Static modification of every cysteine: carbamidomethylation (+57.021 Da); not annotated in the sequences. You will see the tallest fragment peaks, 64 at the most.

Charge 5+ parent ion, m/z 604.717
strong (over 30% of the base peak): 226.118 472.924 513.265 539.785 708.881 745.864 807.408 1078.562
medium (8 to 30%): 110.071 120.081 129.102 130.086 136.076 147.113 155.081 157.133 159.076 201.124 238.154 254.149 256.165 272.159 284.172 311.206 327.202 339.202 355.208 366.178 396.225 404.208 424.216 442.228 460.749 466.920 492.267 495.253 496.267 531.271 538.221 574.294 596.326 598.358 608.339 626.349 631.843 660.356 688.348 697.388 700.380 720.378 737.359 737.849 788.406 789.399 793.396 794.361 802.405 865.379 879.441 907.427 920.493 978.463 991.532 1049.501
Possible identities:
* [Formyl]-KVADALANAAGHLDDLPGALSALSDLHAHK	probable, 85%
* another sequence or form	unlikely, 15%
Theoretical neutral mass: 3018.5523 Da
Explained intensity: 82%
Measured neutral mass: 3018.549 Da
Order taken from the database: K1-V2, N8-H12, L13-D14, D25-L26
Assignments:
  110.071 immonium H
  129.102 a1
  130.086 y1-NH3
  147.113 y1
  155.081 internal-PG
  159.076 internal-SA
  201.124 internal-LS
  226.118 internal-PGA
  238.154 b2-H2O
  254.149 internal-ALS-H2O
  256.165 b2
  272.159 internal-ALS
  284.172 y2
  327.202 b3
  339.202 internal-LPGA
  355.208 y3
  366.178 internal-HLD
  404.208 y7^2
  424.216 b4-H2O
  442.228 b4
  460.749 y8^2
  472.924 y14^3
  492.267 y4
  495.253 b5-H2O
  496.267 y9^2
  513.265 b5
  531.271 y10-NH3^2
  539.785 y10^2
  574.294 b12^2
  596.326 y11^2
  598.358 a6
  608.339 b6-H2O
  626.349 b6
  631.843 y12^2
  660.356 y13^2
  688.348 b14^2
  697.388 b7
  708.881 y14^2
  720.378 y6
  745.864 b15^2
  789.399 y7-H2O
  793.396 b16-H2O^2
  802.405 b16^2
  807.408 y7
  879.441 b18^2
  920.493 y8
  991.532 y9
  1078.562 y10

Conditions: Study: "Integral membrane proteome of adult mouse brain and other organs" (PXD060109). Taxonomy: Mus musculus. Sample details: genotype: wild type; material: lung; extract: integral membrane fraction (carbonate-extracted); time: adult. Proteolysis was carried out with trypsin.